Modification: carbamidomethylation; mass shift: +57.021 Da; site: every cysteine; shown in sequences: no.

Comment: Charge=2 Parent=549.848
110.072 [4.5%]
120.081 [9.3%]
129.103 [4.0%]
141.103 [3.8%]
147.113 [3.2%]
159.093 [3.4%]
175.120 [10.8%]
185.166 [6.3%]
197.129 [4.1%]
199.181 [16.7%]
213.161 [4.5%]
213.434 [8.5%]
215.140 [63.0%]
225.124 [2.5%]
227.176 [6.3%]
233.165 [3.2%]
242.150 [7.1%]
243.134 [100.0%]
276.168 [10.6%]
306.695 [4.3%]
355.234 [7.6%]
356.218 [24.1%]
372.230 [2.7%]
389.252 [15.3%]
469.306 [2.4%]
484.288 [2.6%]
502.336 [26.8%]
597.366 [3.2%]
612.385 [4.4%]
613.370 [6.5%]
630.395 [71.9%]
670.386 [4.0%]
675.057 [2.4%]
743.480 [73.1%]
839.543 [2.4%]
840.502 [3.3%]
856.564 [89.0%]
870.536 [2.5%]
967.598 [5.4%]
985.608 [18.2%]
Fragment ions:
175.12,y1
276.17,y2
389.25,y3
502.34,y4
630.40,y5
743.48,y6
856.56,y7
985.61,y8
243.13,b2
356.22,b3
469.31,b4
597.37,b5
612.39,y5-H2O
613.37,y5-NH3
306.70,y5-H2O(2+)
839.54,y7-NH3
967.60,y8-H2O
225.12,b2-H2O
215.14,a2
199.18,int II-CO
227.18,int II
242.15,int IQ
355.23,int IIQ
Top hit: LEIIQILTR
Confidence in the match: 99%
Mods: none; Calculated monoisotopic mass: 1097.6808 Da; From protein: Caspase 21 (casp21, E7F386); Position in protein: 212-220; Protein's organism: Danio rerio; Measured neutral mass: 1097.681 Da; Order not fixed by the main ion series: none

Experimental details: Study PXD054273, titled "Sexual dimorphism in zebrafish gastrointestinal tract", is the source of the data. This sample is of Danio rerio origin. Conditions of this sample: material: gastrointestinal tract. The enzyme used for digestion was trypsin. Spectra were recorded on Q Exactive HF using HCD fragmentation.